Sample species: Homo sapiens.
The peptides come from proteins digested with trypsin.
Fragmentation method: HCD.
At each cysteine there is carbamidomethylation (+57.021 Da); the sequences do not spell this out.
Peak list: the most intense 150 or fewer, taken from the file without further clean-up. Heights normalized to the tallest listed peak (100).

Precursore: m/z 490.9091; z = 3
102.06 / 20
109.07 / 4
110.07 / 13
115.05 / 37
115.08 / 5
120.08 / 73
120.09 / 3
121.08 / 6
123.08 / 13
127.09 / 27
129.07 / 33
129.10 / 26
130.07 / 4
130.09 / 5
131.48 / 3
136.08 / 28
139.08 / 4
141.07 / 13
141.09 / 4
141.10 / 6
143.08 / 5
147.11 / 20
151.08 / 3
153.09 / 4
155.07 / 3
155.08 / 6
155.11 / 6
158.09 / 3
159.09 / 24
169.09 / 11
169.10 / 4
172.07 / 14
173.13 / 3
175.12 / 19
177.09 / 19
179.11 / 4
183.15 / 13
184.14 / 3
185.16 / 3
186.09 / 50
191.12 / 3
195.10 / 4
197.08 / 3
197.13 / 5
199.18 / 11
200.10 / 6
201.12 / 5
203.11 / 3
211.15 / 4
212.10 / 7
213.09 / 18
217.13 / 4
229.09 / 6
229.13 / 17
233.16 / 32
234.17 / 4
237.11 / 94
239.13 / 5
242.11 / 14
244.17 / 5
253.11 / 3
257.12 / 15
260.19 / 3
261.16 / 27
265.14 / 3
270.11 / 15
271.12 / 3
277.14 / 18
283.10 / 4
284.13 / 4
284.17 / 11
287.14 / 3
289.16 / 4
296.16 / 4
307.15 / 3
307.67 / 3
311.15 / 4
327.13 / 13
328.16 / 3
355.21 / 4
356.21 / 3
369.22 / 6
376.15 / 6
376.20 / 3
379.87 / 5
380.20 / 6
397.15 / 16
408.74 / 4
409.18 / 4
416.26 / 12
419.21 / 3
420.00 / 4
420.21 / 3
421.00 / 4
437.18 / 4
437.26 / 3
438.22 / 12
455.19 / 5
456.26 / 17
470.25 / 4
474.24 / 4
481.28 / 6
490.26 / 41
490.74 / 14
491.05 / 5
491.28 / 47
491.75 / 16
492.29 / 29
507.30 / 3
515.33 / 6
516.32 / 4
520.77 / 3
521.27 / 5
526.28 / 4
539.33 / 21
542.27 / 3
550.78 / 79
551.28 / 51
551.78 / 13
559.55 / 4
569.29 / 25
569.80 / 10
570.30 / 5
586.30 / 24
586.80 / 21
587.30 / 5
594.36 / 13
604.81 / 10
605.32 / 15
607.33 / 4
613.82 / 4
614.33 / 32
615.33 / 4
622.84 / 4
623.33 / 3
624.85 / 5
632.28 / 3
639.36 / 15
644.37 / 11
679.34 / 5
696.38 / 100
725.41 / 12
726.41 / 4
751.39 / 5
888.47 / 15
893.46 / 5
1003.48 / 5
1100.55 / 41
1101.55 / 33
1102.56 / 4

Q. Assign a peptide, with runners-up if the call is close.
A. (+43.01)-AGGAAPDYWALAHK
How sure: almost certain

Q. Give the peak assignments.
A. 147.11 [y1 +K] | 284.17 [y2 +H] | 355.21 [y3 +A] | 539.33 [y5 +AL] | 725.41 [y6 +W] | 888.47 [y7 +Y] | 1100.55 [y9 +PD] | 550.78 [y9²⁺] | 586.30 [y10²⁺ +A] | 115.05 [b1 +(+43.01)-A] | 172.07 [b2 +G] | 229.09 [b3 +G] | 129.10 [y1-H2O] | 130.09 [y1-NH3] | 542.27 [y9-NH3²⁺] | 186.09 [internal-GGA] | 200.10 [internal-GAA] | 257.12 [internal-GGAA] | 284.13 [internal-APD] | 376.15 [internal-PDY] | 110.07 [Imm-H] | 136.08 [Imm-Y] | 159.09 [Imm-W] | 551.28 [y9²⁺ iso1] | 551.78 [y9²⁺ iso2] | 586.80 [y10²⁺ iso1] | 587.30 [y10²⁺ iso2] | 726.41 [y6 iso1] | 1101.55 [y9 iso1] | 1102.56 [y9 iso2]

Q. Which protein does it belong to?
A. IQ motif and SEC7 domain-containing protein 1 (IQSEC1, Q6DN90), residues 336 to 349.

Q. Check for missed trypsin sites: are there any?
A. None were missed.

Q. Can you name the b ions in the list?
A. b1, b2 and b3.